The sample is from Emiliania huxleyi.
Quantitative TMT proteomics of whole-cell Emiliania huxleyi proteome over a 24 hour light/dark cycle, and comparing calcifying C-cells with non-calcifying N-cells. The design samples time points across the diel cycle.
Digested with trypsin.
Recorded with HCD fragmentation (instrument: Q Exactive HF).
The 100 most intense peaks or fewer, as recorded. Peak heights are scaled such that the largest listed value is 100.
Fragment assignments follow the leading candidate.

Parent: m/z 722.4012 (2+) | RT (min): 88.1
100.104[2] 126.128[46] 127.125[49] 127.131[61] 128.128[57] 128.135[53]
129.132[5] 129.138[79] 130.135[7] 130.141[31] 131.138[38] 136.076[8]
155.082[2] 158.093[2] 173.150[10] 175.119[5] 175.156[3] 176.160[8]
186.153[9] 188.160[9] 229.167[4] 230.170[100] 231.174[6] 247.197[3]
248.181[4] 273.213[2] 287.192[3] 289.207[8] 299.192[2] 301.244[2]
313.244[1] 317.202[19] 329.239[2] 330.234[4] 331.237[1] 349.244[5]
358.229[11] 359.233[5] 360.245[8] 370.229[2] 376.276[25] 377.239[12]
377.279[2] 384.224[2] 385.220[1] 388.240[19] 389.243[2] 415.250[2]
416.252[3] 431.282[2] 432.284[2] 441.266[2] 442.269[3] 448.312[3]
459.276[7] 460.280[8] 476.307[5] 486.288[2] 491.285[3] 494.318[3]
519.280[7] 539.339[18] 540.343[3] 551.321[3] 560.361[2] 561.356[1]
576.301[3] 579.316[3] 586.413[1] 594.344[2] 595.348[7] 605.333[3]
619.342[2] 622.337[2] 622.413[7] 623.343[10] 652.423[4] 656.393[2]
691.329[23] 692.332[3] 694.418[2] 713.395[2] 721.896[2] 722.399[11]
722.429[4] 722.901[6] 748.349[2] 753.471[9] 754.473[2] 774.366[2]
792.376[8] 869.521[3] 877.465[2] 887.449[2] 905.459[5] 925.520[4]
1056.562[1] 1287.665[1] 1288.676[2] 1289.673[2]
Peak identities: 376.28 y1 +K(+229.16) | 539.34 y2 +Y | 652.42 y3 +I | 753.47 y4 +T | 377.24 y4 2+ | 925.52 y6 +GD | 1056.56 y7 +M | 317.20 b1 +(+229.16)-S | 388.24 b2 +A | 519.28 b3 +M | 576.30 b4 +G | 691.33 b5 +D | 792.38 b6 +T | 905.46 b7 +I | 370.23 b2-H2O | 774.37 b6-H2O | 887.45 b7-H2O | 289.21 a1 | 360.25 a2 | 491.29 a3 | 877.47 a7 | 713.40 precursor-H2O 2+ | 722.40 precursor 2+ | 136.08 Y immonium | 230.17 intact tag | 126.13 tag reporter | 127.13 tag reporter | 127.13 tag reporter | 128.13 tag reporter | 128.14 tag reporter | 129.13 tag reporter | 129.14 tag reporter | 130.14 tag reporter | 130.14 tag reporter | 131.14 tag reporter | 231.17 intact tag 13C | 377.28 y1 13C | 389.24 b2 13C | 540.34 y2 13C | 692.33 b5 13C | 722.90 precursor 2+ 13C | 754.47 y4 13C
Best match: (+229.16)-SAMGDTIYK(+229.16) (confidence 99%)
PTMs: a TMT 6/10/11-plex tag on the N-terminus and a TMT 6/10/11-plex tag on K9 | Molecular formula: C58[13C]8H108N12[15N]2O19S | Calculated monoisotopic mass: 1442.7845 Da | Backbone bonds with an ion: 8 of 8 | Neutral mass: 1442.788 Da | Order not fixed by the main ion series: none